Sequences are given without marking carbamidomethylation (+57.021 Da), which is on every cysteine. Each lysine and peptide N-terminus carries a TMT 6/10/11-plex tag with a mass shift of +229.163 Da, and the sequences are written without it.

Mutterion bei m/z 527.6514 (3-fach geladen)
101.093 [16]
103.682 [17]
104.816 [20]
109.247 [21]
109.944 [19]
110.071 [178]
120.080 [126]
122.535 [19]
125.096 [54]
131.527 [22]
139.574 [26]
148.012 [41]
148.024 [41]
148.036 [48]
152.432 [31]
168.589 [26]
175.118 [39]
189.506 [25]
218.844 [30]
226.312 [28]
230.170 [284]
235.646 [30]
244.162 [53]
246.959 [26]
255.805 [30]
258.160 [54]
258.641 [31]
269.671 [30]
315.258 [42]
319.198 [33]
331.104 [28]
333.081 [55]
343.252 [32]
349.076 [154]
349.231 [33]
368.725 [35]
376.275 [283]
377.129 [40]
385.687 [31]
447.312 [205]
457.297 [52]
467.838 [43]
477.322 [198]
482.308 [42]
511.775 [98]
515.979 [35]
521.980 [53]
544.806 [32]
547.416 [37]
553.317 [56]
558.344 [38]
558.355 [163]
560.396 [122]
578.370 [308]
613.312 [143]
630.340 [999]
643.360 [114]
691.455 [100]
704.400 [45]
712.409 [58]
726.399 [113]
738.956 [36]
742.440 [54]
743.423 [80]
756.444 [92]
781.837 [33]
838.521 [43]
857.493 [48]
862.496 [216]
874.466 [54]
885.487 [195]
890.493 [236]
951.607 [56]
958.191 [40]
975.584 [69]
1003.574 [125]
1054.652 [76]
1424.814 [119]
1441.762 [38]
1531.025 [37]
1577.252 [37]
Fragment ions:
F immonium: 120.080
tag ion: 230.170
b2(2+): 258.160
y1: 376.275
y2: 477.322
p-NH3(3+): 521.980
y3: 578.370
b3-NH3: 613.312
b3: 630.340
y4: 691.455
b4-NH3: 726.399
b4: 743.423
y5: 838.521
a5: 862.496
b5: 890.493
y6: 951.607
a6: 975.584
b6: 1003.574
Shortlist: {"REDLFITTK": 0.90, "REDIFLTTK": 0.10}
The sequence fits with Ile and with Leu.
Modified residues: only the fixed ones | Theoretical neutral mass: 1579.9339 Da | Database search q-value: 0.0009 | Order not fixed by the main ion series: R1-E2

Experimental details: The sample was prepared from Mus musculus. Sample details: strain: C57BL/6J; genotype: wild type. The protein sample was treated with trypsin for digestion. The data come from Orbitrap Fusion Lumos.